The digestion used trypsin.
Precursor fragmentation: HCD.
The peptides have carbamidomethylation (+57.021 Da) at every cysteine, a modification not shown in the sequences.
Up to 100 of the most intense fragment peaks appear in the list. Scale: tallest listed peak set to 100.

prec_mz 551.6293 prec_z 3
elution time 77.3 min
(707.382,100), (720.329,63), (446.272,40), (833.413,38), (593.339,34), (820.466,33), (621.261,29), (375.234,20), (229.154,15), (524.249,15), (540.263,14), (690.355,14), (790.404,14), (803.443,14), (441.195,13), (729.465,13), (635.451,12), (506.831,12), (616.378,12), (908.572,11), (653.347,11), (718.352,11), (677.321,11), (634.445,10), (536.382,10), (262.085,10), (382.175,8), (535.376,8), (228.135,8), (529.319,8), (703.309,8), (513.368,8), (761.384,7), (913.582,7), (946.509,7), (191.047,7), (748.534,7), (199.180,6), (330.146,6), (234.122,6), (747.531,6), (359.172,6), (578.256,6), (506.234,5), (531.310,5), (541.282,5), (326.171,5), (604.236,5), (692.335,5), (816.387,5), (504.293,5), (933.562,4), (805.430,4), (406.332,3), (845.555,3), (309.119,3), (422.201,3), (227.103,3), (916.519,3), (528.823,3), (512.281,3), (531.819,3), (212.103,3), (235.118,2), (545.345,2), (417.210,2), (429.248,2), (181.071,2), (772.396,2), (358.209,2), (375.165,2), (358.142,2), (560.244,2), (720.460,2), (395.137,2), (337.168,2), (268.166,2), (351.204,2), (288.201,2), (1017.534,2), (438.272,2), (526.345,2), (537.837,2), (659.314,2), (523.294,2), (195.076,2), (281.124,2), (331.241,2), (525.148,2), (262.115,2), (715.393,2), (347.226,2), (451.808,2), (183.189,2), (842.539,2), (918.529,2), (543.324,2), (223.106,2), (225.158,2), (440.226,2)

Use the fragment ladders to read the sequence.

Precursor m/z 551.6293 at 3+ works out to 1651.866 Da neutral mass.

y series, C-terminal end first, starting from the mass of water plus a proton (19.018):
y2 288.201: +269.183 = a mass that would fit L/I + R
y3 375.234: +87.033 = S
y4 446.272: +71.038 = A
y5 593.339: +147.067 = F
y6 707.382: +114.043 = N
y7 820.466: +113.084 = L/I
End of the y ladder to MH+: 832.41 = unidentified residues

b series | from N-terminus | start H+ (1.007):
b1 181.071: +180.064 = H with the terminal +43.01
b? 506.234: +325.163 = unidentified residues
b? 621.261: +115.027 = D
b? 720.329: +99.068 = V
b? 833.413: +113.084 = L/I

Result: (carb)-H<gap 325.163>DVLLNFAS<gap 269.183>, incomplete where a mass is shown. Each L may be isoleucine.

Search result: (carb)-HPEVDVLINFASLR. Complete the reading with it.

PEV accounts for the 325.163 gap (calc. 325.164).
LR accounts for the 269.183 gap (calc. 269.185).
Its calculated mass is 1651.868 Da, and the precursor gives 1651.866.

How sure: almost certain
Fragment matches: 181.071 [b1], 227.103 [int PE], 228.135 [int IN], 234.122 [int NF-28], 262.115 [int NF], 288.201 [y2], 326.171 [int PEV], 358.209 [y3-17], 375.234 [y3], 417.210 [b7^2], 429.248 [y4-17], 441.195 [int PEVD], 446.272 [y4], 506.234 [b4], 540.263 [int PEVDV], 593.339 [y5], 621.261 [b5], 653.347 [int PEVDVL], 690.355 [y6-17], 692.335 [a6], 707.382 [y6], 720.329 [b6], 803.443 [y7-17], 820.466 [y7], 833.413 [b7], 916.519 [y8-17]